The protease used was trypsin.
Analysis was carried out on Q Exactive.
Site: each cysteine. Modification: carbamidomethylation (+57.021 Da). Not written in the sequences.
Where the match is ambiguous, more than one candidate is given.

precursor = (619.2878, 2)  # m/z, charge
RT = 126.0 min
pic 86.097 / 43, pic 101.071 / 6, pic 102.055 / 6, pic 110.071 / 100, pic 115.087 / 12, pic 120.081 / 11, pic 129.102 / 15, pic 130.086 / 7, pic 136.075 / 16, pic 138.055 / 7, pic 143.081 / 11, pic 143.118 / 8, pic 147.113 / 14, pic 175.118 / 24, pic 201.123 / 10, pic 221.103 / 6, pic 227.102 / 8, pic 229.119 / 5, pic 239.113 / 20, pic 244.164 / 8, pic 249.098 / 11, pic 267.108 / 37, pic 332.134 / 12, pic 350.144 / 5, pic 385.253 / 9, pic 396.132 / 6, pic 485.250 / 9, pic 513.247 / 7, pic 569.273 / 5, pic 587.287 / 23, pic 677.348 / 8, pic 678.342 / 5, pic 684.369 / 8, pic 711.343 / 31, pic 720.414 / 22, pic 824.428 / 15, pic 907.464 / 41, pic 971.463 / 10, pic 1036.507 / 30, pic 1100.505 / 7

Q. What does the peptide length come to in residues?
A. 9 residues.

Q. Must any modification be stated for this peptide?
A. Yes, it is modified: oxidation on M3.

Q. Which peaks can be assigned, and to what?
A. 175.118 is y1+; 485.250 is y3+; 711.343 is y5+; 824.428 is y6+; 971.463 is y7+; 1100.505 is y8+; 267.108 is b2+; 907.464 is y7-CH4SO+; 1036.507 is y8-CH4SO+; 249.098 is b2-H2O+; 350.144 is b3-CH4SO+; 396.132 is b3-H2O+; 239.113 is a2+; 587.287 is precursor-CH4SO++; 227.102 is PE internal; 86.097 is imm(L/I); 102.055 is imm(E); 110.071 is imm(H); 120.081 is imm(F); 136.075 is imm(Y)

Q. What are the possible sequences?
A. HEM(+15.99)LPEFYR [near certain, 99%]

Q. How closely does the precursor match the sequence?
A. That is an error of +1.1 ppm, since the calculated m/z is 619.2871.